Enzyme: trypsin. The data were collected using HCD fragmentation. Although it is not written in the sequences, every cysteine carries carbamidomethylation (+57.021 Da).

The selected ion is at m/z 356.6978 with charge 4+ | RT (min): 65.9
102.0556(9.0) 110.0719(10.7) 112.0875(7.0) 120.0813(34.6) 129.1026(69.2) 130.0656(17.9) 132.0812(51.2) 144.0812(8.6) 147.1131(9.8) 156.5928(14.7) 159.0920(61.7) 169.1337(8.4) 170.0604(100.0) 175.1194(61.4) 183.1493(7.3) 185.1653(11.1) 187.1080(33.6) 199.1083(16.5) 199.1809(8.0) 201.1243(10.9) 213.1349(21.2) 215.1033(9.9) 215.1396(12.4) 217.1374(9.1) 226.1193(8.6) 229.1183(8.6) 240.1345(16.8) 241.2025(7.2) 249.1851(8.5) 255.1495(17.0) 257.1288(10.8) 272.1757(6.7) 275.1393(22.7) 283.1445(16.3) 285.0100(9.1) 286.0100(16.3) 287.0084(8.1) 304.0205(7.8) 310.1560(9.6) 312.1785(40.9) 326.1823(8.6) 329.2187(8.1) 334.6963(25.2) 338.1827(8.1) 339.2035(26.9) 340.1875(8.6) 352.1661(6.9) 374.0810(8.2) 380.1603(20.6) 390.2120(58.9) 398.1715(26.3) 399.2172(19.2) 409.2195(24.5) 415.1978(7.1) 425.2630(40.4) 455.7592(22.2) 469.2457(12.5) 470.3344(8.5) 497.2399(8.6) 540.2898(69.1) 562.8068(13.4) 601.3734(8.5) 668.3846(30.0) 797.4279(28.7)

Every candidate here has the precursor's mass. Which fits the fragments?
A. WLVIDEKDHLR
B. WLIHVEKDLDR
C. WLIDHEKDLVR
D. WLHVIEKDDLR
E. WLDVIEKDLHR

Result: E, WLDVIEKDLHR.

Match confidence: 99%
What each peak is:
  102.06 immonium E
  110.07 immonium H
  112.09 immonium R-NH3
  156.59 y2²⁺
  159.09 immonium W
  175.12 y1
  187.11 int(DV-CO)
  201.12 int(LD-CO)
  213.13 y3²⁺
  215.10 int(DV)
  229.12 int(LD)
  272.18 a2
  312.18 y2
  326.18 y5-NH3²⁺
  334.70 y5²⁺
  390.21 y6-H2O²⁺
  399.22 y6²⁺
  415.20 b3
  425.26 y3
  455.76 y7²⁺
  540.29 y4
  562.81 y9²⁺
  668.38 y5
  797.43 y6